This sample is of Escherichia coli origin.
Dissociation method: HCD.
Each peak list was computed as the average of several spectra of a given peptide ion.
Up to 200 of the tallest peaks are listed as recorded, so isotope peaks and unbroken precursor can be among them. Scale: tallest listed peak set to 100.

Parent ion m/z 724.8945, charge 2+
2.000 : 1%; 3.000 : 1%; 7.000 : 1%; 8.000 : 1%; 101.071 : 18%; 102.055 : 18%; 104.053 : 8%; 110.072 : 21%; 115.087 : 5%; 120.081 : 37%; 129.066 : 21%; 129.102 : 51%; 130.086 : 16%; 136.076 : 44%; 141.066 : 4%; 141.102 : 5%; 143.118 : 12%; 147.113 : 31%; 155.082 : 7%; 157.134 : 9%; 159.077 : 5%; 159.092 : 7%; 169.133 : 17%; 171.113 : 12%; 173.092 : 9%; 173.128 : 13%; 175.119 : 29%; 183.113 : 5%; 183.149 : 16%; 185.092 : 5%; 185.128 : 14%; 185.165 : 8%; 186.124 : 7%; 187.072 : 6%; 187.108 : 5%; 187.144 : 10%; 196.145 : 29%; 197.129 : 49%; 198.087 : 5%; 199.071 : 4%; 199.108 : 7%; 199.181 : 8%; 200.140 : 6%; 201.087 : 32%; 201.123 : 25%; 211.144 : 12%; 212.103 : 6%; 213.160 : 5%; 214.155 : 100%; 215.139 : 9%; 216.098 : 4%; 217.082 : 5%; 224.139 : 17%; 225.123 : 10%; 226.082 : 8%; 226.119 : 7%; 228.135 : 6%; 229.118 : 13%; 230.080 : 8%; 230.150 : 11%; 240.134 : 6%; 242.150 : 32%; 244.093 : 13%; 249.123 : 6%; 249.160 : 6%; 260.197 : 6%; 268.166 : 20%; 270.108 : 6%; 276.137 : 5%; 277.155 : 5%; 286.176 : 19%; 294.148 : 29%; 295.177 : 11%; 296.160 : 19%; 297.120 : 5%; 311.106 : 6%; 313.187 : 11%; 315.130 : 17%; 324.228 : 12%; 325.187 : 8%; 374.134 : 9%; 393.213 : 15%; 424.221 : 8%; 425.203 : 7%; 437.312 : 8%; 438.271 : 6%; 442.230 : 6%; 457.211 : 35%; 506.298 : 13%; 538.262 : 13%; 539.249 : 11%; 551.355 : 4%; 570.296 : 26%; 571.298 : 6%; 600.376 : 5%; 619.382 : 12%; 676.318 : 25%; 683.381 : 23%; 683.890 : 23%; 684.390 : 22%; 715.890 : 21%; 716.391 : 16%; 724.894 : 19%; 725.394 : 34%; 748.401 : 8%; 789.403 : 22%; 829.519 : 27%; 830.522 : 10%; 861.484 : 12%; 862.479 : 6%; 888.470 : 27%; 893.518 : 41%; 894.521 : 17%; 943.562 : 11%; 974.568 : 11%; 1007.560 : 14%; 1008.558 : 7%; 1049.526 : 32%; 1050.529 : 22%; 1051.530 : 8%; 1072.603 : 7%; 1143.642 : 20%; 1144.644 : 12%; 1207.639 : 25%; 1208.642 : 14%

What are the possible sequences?
QIAENPILLYM(ox)K, probability 99%

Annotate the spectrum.
147.113: y1; 294.148: y2; 457.211: y3; 570.296: y4; 683.381: y5; 893.518: y7; 1007.560: y8; 1207.639: y10; 242.150: b2; 313.187: b3; 442.230: b4; 129.102: y1-H2O; 130.086: y1-NH3; 230.150: y2-CH4SO; 276.137: y2-H2O; 393.213: y3-CH4SO; 506.298: y4-CH4SO; 619.382: y5-CH4SO; 829.519: y7-CH4SO; 943.562: y8-CH4SO; 1072.603: y9-CH4SO; 1143.642: y10-CH4SO; 224.139: b2-H2O; 225.123: b2-NH3; 295.177: b3-H2O; 296.160: b3-NH3; 424.221: b4-H2O; 425.203: b4-NH3; 538.262: b5-H2O; 539.249: b5-NH3; 748.401: b7-H2O; 861.484: b8-H2O; 974.568: b9-H2O; 101.071: a1; 214.155: a2; 715.890: precursor-H2O²⁺; 724.894: precursor²⁺; 297.120: internal-AEN-H2O; 315.130: internal-AEN; 324.228: internal-PIL; 325.187: internal-NPI; 437.312: internal-PILL; 438.271: internal-NPIL; 600.376: internal-PILLY; 102.055: Imm-E; 104.053: Imm-M; 136.076: Imm-Y; 571.298: y4 isotope; 716.391: precursor-H2O²⁺ isotope; 830.522: y7-CH4SO isotope; 862.479: b8-H2O isotope; 894.521: y7 isotope; 1008.558: y8 isotope; 1144.644: y10-CH4SO isotope; 1208.642: y10 isotope

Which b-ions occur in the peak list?
b2, b3 and b4.

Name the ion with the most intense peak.
The peak at m/z 214.155 comes from a2, that is, the first 2 residues (QI), charge 1+, minus CO.